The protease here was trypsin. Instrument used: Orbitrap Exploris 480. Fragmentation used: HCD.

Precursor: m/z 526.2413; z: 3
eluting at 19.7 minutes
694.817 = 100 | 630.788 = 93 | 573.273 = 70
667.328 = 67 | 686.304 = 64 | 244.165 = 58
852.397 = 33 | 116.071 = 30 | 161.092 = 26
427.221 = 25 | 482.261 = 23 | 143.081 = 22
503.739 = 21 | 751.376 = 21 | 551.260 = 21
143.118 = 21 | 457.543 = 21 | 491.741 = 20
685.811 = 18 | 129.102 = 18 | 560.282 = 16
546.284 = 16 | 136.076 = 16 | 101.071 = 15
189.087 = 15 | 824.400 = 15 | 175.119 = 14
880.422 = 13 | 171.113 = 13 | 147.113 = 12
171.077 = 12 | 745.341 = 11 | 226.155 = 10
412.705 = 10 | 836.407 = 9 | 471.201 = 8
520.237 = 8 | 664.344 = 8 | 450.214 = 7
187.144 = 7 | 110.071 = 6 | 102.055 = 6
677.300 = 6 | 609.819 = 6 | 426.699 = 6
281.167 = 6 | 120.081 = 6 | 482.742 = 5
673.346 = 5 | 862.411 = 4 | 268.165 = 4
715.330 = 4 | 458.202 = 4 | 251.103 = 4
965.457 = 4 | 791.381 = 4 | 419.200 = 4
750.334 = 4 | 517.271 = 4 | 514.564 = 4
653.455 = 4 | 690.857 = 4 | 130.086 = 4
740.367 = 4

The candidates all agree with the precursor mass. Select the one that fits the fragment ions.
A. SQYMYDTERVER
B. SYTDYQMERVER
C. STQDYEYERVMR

Answer C: STQDYEYERVMR.

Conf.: firm
Peak assignments:
Q immonium: 101.071
E immonium: 102.055
Y immonium: 136.076
a2: 161.092
b2-18: 171.077
y1: 175.119
b2: 189.087
y4(2+): 281.167
y6(2+): 427.221
y7-18(2+): 482.742
y7(2+): 491.741
p-18(3+): 520.237
y8(2+): 573.273
y9(2+): 630.788
y5-17: 673.346
y10-18(2+): 685.811
y10-17(2+): 686.304
y10(2+): 694.817
y11(2+): 745.341
y6-17: 836.407
y7-17: 965.457